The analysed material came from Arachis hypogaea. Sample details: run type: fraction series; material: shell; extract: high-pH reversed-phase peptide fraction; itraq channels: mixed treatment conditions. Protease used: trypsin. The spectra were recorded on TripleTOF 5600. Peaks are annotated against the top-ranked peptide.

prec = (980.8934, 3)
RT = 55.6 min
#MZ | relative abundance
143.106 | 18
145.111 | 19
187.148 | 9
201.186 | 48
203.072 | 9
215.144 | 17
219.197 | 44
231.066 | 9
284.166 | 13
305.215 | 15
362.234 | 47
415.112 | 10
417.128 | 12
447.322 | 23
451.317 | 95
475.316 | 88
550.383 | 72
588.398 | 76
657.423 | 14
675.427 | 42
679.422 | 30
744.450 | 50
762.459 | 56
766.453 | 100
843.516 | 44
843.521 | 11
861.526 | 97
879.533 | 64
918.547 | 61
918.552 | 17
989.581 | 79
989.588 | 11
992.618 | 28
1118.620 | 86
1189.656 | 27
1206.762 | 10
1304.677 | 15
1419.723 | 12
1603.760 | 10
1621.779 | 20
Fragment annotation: 451.317 y1+; 550.383 y2+; 679.422 y3+; 766.453 y4+; 879.533 y5+; 992.618 y6+; 1206.762 y8+; 362.234 b1+; 475.316 b2+; 588.398 b3+; 675.427 b4+; 762.459 b5+; 861.526 b6+; 918.552 b7+; 989.588 b8+; 1118.620 b9+; 1189.656 b10+; 1304.677 b11+; 1419.723 b12+; 1621.779 b14+; 657.423 b4-H2O+; 744.450 b5-H2O+; 843.521 b6-H2O+; 1603.760 b14-H2O+; 447.322 a2+
Top hit: (+304.21)-GILSSVGAEADDDSITLLLSEVK(+304.21)
Confidence: very strong
Monoisotopic mass: 2939.6164 Da; Precursor mass error: +14.3 ppm; Intensity explained: 73%